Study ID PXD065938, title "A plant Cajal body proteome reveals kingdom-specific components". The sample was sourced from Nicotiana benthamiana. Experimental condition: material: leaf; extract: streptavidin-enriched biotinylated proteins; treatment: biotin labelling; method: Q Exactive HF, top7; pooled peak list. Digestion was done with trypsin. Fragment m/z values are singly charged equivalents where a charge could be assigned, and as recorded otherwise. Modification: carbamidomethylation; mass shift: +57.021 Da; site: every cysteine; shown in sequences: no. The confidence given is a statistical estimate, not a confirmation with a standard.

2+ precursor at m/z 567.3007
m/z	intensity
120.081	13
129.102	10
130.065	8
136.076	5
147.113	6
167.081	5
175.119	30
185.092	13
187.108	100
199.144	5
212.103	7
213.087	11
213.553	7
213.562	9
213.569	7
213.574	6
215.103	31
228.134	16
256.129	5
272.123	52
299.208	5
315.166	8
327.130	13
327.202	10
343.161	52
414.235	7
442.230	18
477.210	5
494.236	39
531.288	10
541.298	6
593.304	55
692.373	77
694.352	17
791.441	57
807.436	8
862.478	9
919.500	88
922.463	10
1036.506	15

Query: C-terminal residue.
Arginine [R].

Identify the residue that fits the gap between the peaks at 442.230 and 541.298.
The residue matching the gap of 99.068 is valine (V), residue mass 99.068.

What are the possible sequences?
- DVGAVVVGFDR: 99%

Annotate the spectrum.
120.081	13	imm F
129.102	10	?
130.065	8	?
136.076	5	?
147.113	6	?
167.081	5	?
175.119	30	y1
185.092	13	?
187.108	100	a2
199.144	5	internal VV
212.103	7	?
213.087	11	?
213.553	7	?
213.562	9	?
213.569	7	?
213.574	6	?
215.103	31	b2
228.134	16	internal VGA
256.129	5	?
272.123	52	b3
299.208	5	?
315.166	8	a4
327.130	13	?
327.202	10	internal VGAV
343.161	52	b4
414.235	7	a5
442.230	18	b5
477.210	5	y4-17
494.236	39	y4
531.288	10	?
541.298	6	b6
593.304	55	y5
692.373	77	y6
694.352	17	?
791.441	57	y7
807.436	8	?
862.478	9	y8
919.500	88	y9
922.463	10	?
1036.506	15	?